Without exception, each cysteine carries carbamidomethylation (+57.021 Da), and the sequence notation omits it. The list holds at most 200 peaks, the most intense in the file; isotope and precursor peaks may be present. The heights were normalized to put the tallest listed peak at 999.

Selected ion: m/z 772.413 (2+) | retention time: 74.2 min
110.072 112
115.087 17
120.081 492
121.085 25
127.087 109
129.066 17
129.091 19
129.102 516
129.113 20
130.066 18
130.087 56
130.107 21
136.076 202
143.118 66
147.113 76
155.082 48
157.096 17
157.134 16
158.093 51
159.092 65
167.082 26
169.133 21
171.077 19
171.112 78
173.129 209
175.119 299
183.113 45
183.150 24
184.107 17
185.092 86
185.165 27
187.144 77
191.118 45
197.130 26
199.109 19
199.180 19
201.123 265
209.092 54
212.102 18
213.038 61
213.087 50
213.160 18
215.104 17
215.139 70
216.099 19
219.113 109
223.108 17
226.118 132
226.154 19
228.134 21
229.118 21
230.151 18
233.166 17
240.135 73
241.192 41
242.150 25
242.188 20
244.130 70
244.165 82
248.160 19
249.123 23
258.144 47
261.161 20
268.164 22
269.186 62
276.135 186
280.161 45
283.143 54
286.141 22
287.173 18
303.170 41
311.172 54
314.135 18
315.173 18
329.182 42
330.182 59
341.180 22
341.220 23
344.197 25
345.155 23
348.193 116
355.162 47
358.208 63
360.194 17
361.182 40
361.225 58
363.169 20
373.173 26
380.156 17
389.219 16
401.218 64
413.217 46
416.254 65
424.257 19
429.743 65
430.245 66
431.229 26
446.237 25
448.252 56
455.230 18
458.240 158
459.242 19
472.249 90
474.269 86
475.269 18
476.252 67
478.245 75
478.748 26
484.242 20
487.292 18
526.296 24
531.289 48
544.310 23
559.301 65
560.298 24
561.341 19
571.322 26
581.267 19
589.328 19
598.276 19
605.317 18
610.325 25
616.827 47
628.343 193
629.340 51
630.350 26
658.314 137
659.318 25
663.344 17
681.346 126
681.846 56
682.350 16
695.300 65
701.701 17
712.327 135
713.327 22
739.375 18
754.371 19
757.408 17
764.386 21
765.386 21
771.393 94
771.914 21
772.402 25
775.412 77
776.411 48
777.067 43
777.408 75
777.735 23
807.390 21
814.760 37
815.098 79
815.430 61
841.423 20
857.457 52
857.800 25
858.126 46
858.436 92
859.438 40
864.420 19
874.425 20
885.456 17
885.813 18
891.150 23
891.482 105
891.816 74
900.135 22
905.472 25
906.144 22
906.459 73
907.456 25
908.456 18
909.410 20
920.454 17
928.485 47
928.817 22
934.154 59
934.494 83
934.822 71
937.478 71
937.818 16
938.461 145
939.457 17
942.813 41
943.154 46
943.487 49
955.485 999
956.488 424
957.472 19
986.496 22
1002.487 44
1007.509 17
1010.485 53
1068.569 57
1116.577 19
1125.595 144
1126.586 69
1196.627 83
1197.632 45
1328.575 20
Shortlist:
  SLFAGLPSLGENNPK, 0.99
Mods: none; Chemical formula: C69H110N18O22; Explained intensity: 45%; From protein: Surfeit locus protein 4 (DPMN_049059, A0A9D4DCS6); Order taken from the database: S1-L2, S8-L9, G10-E11
Ions assigned: 955.49 y9, 129.10 y1-H2O, 120.08 imm. F, 956.49 y9 isotope, 201.12 b2, 173.13 a2, 276.14 internal FAG, 458.24 b5-H2O, 938.46 y9-NH3, 1125.60 y11, 658.31 y6, 348.19 b3, 858.44 y8, 472.25 y4, 1196.63 y12, 244.17 y2, 147.11 y1, 478.25 y9 2+, 240.14 internal SLG-H2O, 937.48 y9-H2O, 476.25 b5, 401.22 b4-H2O, 358.21 y3, 330.18 b3-H2O, 1068.57 y10, 130.09 y1-NH3, 448.25 a5, 258.14 internal SLG, 1197.63 y12 isotope, 183.11 b2-H2O, 859.44 y8 isotope, 478.75 y9 2+ isotope, 571.32 b6-H2O, 242.15 internal AGL, 121.09 imm. F isotope, 659.32 y6 isotope, 268.16 internal GLP, 341.18 y3-NH3, 484.24 internal PSLGE, 561.34 a6, 459.24 b5-H2O isotope, 754.37 y7-NH3, 589.33 b6, 226.15 y2-H2O, 455.23 y4-NH3, 663.34 y13-H2O 2+, 939.46 y9-NH3 isotope, 389.22 internal LFAG

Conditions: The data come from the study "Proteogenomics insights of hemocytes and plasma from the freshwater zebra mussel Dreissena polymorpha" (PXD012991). Sample species: Dreissena polymorpha. Proteins were cut into peptides with trypsin. What were the spectra measured on? Q Exactive.